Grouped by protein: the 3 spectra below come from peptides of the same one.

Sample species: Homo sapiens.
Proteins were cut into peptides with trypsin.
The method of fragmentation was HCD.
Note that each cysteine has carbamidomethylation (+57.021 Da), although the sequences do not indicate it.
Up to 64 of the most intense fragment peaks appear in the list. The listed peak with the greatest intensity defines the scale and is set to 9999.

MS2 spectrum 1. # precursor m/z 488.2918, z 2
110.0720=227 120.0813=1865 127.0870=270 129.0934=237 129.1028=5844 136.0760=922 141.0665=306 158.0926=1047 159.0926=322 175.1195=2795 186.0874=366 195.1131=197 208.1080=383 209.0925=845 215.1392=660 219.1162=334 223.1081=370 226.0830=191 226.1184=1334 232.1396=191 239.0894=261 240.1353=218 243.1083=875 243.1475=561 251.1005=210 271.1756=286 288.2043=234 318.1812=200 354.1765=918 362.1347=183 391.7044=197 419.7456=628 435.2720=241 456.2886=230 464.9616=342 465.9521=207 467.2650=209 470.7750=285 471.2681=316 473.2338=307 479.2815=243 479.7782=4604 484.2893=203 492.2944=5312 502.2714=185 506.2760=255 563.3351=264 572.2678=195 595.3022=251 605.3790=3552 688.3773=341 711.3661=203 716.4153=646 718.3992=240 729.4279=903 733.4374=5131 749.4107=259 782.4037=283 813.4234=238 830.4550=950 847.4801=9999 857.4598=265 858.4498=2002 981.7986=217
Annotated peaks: 120.0813 imm. F; 158.0926 y1-NH3; 175.1195 y1; 226.1184 b2-NH3; 243.1083 int(NQ); 243.1475 b2; 271.1756 y2-NH3; 288.2043 y2; 318.1812 int(LGF); 354.1765 b3-NH3; 435.2720 y3; 467.2650 b4-NH3; 479.2815 precursor-H2O 2+; 479.7782 precursor-NH3 2+; 484.2893 b4; 492.2944 y4; 605.3790 y5; 688.3773 b6; 716.4153 y6-NH3; 733.4374 y6; 830.4550 y7-NH3; 847.4801 y7
Assignment: KNQLGFLR (prob. 99%)

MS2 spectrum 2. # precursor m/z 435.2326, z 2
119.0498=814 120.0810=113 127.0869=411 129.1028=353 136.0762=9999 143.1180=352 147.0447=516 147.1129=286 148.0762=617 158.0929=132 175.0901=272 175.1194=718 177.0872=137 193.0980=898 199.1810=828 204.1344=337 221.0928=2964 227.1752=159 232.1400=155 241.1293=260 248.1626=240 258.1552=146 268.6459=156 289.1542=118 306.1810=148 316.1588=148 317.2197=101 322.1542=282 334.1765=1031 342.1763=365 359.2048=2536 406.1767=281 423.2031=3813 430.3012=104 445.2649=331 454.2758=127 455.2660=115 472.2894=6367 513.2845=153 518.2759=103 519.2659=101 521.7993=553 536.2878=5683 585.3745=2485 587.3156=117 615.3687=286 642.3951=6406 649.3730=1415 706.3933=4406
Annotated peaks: 136.0762 imm. Y; 158.0929 y1-NH3; 175.1194 y1; 193.0980 a2; 199.1810 int(II-CO); 221.0928 b2; 227.1752 int(II); 258.1552 y2-CH4SO; 268.6459 y4 2+; 306.1810 a3; 322.1542 y2; 334.1765 b3; 359.2048 y3-CH4SO; 406.1767 y3-NH3; 423.2031 y3; 472.2894 y4-CH4SO; 518.2759 y4-H2O; 519.2659 y4-NH3; 536.2878 y4; 585.3745 y5-CH4SO; 642.3951 y6-CH4SO; 649.3730 y5; 706.3933 y6
Assignment: YGIITM[+15.9949]R (prob. 99%)

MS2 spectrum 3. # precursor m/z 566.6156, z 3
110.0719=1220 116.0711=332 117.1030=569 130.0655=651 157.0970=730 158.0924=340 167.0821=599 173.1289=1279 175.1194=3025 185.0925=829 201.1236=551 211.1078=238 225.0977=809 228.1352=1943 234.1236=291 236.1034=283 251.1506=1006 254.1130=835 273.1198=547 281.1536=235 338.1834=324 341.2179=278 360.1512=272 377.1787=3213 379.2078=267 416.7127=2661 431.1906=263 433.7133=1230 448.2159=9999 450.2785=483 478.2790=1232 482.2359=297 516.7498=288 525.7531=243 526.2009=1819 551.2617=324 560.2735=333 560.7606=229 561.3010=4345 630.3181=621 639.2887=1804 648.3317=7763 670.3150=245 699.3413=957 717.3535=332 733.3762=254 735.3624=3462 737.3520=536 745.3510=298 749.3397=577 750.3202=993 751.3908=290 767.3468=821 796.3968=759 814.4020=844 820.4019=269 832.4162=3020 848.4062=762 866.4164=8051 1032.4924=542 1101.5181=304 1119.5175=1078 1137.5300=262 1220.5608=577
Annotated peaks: 110.0719 imm. H; 157.0970 int(PS-CO); 158.0924 y1-NH3; 167.0821 int(PS-H2O); 173.1289 int(SL-CO); 175.1194 y1; 185.0925 int(PS); 201.1236 int(SL); 211.1078 b2-NH3; 225.0977 int(HS); 228.1352 b2; 251.1506 int(IH); 273.1198 y2-NH3; 281.1536 y5 2+; 338.1834 int(IHS); 341.2179 b3; 360.1512 y3-NH3; 377.1787 y3; 379.2078 int(QIH); 416.7127 y8 2+; 431.1906 y4-NH3; 433.7133 b7 2+; 448.2159 y4; 478.2790 b4; 482.2359 b8 2+; 516.7498 b9-H2O 2+; 525.7531 b9 2+; 560.7606 b10-NH3 2+; 561.3010 y5; 630.3181 y6-H2O; 648.3317 y6; 717.3535 y7-H2O; 733.3762 b6-H2O; 735.3624 y7; 751.3908 b6; 814.4020 y8-H2O; 832.4162 y8; 848.4062 b7-H2O; 866.4164 b7; 1032.4924 b9-H2O; 1119.5175 b10-H2O; 1137.5300 b10; 1220.5608 y11
Assignment: VQIHSWDPSSLASDR (prob. 99%)

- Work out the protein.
  DDB1- and CUL4-associated factor 4-like protein 2 (DCAF4L2, Q8NA75).

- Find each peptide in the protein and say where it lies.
  KNQLGFLR (31-38), VQIHSWDPSSLASDR (59-73), YGIITMR (99-105).

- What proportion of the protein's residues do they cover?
  Residue count: 30 covered of 395 total (8%).